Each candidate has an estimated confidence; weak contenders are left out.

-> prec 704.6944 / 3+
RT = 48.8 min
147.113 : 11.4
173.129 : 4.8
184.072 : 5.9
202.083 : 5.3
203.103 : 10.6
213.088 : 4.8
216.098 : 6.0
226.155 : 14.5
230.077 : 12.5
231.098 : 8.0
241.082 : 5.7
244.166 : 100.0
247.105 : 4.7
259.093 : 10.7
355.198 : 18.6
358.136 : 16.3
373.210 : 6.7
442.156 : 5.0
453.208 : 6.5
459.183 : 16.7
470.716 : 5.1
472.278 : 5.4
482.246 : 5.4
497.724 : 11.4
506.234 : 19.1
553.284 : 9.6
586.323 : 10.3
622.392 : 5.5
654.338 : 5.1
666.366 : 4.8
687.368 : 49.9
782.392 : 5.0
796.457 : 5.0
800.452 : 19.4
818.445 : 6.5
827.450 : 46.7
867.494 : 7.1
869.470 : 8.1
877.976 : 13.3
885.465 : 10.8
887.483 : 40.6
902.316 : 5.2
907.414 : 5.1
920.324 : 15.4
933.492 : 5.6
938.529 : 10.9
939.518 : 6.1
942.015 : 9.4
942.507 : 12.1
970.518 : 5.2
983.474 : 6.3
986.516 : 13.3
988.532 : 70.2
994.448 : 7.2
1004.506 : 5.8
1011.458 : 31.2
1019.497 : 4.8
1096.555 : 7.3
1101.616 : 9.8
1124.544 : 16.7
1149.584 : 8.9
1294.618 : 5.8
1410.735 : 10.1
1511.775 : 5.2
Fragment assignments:
147.113	y1 +K
244.166	y2 +P
373.210	y3 +E
472.278	y4 +V
586.323	y5 +N
687.368	y6 +T
800.452	y7 +I
887.483	y8 +S
988.532	y9 +T
1101.616	y10 +L
827.450	y15(2+)
877.976	y16(2+) +T
230.077	b2 +ND
358.136	b3 +Q
459.183	b4 +T
470.716	b8(2+)
1011.458	b9 +A
506.234	b9(2+)
1124.544	b10 +L
226.155	y2-18
355.198	y3-18
869.470	y8-18
970.518	y9-18
818.445	y15-18(2+)
933.492	y17-17(2+)
442.156	b4-17
497.724	b9-17(2+)
1294.618	b12-18
202.083	a2
1096.555	a10
216.098	int(TN)
482.246	int(PNRN)
553.284	int(PNRNA)
666.366	int(PNRNAL)
Top candidate: NDQTPNRNALTSITNVEPK
ID confidence: 99%
Modifications: none
Chemical formula: C87H146N28O33
Error: +0.3 ppm
Share of listed intensity explained: 73%
Bond coverage: 14 of 18
Source protein: Zinc finger protein basonuclin-2 (BNC2, Q6ZN30)
Location: 378-396
Neutral mass: 2111.061 Da

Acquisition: Sample from Homo sapiens. Sample conditions: strain: U2OS; treatment: hydroxyurea; time: 24 h; extract: His10-SUMO-2 conjugate purification (denaturing). Cleaved with trypsin. Fragmentation was carried out by HCD.